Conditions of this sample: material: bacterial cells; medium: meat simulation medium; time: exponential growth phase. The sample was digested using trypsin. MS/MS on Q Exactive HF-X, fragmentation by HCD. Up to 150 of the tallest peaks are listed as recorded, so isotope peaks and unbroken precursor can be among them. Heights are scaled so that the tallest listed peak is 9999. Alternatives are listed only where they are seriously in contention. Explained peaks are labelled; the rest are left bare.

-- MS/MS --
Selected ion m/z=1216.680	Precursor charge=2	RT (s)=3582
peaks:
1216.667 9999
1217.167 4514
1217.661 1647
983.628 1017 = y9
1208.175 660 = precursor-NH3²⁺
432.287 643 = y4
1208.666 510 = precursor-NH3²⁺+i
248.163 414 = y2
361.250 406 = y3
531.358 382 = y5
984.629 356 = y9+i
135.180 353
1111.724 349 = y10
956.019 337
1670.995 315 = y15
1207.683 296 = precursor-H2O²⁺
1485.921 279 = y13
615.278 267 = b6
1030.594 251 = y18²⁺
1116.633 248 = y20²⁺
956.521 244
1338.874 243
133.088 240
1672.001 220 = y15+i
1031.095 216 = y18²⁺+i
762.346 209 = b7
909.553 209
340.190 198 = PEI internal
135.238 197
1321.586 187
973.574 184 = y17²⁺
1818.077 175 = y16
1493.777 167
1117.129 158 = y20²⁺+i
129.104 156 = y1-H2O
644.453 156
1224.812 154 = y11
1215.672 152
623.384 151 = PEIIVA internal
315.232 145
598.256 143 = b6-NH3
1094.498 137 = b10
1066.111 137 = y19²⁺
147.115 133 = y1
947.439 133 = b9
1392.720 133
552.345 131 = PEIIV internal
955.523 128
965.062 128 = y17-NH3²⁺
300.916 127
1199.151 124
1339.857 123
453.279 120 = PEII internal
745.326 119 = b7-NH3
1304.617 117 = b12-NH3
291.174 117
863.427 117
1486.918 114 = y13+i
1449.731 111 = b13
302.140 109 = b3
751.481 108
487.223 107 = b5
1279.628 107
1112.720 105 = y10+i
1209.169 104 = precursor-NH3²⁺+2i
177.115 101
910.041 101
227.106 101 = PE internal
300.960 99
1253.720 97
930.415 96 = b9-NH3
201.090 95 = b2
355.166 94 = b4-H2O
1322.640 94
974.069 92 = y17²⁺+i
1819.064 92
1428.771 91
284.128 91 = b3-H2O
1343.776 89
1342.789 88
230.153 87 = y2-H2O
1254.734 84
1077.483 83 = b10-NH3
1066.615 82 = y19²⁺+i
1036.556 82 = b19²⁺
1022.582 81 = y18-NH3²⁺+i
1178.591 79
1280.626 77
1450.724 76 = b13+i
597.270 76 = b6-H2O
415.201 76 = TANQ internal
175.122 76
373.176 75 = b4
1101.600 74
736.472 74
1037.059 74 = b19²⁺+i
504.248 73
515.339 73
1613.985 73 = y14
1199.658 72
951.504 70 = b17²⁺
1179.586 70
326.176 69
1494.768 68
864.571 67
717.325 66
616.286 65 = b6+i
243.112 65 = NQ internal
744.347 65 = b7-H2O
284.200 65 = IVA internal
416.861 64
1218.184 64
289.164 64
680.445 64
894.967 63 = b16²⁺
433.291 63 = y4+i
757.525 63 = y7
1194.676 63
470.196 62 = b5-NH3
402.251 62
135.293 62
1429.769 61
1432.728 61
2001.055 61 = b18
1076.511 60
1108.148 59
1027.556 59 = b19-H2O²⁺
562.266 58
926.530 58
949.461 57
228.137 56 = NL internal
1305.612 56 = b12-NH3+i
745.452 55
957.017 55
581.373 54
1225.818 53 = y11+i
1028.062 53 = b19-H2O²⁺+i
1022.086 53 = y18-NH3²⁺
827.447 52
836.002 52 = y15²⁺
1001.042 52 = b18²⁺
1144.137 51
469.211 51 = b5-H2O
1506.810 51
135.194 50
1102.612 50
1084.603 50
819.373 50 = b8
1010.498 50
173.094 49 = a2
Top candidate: AETANQFGQFNLKPEIIVALTK (high, 99%)
Modified residues: none
Molecular formula: C111H178N28O33
Protein match: DEAD-box ATP-dependent RNA helicase CshB (cshB, A0AB35FYJ9)
Residues: 2-23
Protein's organism: Leuconostoc gelidum
Residues whose order the peaks leave open: A1-E2, P14-E15